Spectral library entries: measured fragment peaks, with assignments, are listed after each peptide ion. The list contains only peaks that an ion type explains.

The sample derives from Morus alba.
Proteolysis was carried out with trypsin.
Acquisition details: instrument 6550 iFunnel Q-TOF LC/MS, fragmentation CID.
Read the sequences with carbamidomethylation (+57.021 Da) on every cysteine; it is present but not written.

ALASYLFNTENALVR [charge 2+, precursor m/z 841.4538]
86.0953(60.9) = L/I immonium
185.1296(41.8) = b2+
274.1864(26.1) = y2+
343.1983(30.0) = b4+
458.3015(37.1) = y4+
506.2574(27.8) = b5+
701.3855(54.9) = y6+
802.4462(40.4) = y7+
832.4354(32.1) = precursor-H2O++
863.4236(54.7) = b8-NH3+
916.4823(42.0) = y8+
1063.5483(100.0) = y9+
1176.6416(76.4) = y10+
Match probability: 0.99